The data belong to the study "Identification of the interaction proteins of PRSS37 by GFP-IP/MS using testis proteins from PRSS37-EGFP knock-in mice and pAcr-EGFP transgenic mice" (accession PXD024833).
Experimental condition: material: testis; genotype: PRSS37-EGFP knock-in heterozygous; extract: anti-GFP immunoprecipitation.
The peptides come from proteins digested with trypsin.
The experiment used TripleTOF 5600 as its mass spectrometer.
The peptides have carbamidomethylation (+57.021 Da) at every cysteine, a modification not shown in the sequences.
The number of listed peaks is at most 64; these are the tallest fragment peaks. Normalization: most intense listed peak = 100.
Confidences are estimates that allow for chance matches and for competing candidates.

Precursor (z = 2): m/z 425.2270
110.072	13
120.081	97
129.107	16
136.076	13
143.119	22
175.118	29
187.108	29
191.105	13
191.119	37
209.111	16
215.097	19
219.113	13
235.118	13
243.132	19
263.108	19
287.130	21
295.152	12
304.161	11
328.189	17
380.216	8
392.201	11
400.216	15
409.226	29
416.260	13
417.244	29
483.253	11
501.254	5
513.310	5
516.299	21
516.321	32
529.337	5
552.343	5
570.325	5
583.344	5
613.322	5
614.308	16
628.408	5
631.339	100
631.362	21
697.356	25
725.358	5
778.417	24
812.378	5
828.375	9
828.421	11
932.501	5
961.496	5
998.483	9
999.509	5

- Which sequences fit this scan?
  - AFDVLER	99%

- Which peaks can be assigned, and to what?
  631.339 -> y5; 120.081 -> imm(F); 191.119 -> a2; 175.118 -> y1; 417.244 -> y3; 243.132 -> int LE; 614.308 -> y5-NH3; 400.216 -> y3-NH3; 219.113 -> b2; 304.161 -> y2

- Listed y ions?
  y1, y2, y3 and y5.

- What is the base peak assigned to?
  The ion at m/z 631.339 is y5, corresponding to the last 5 residues (DVLER), charge 1+.

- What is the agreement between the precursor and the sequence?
  The calculated value is m/z 425.2269, and the resulting error is +0.3 ppm.

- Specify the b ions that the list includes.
  b2.